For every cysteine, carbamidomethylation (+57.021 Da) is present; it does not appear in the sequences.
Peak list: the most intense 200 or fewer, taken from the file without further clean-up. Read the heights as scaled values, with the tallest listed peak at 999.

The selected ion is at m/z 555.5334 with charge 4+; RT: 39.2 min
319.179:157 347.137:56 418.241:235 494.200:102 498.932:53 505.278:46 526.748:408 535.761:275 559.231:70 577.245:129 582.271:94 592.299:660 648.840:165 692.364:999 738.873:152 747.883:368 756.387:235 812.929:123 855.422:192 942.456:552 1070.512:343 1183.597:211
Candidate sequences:
- NTMFTLQSLLQSYHHVSGR (0.99)
PTMs: none | Monoisotopic mass: 2218.0953 Da | Precursor mass error: +4.1 ppm | Matched intensity: 90%
Identified fragments: 347.14 [b(3)+], 418.24 [y(4)+], 494.20 [b(4)+], 526.75 [y(9)-H2O++], 535.76 [y(9)++], 577.25 [b(5)-H2O+], 592.30 [y(10)++], 648.84 [y(11)++], 692.36 [y(6)+], 747.88 [y(13)-NH3++], 756.39 [y(13)++], 812.93 [y(14)++], 855.42 [y(7)+], 942.46 [y(8)+], 1070.51 [y(9)+], 1183.60 [y(10)+]

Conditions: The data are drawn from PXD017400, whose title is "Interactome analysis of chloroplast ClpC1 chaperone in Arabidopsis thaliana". The sample derives from Arabidopsis thaliana. Conditions of this sample: material: rosette leaf, StrepTactin affinity eluate. Enzyme used for proteolysis: trypsin. The instrument was Q Exactive.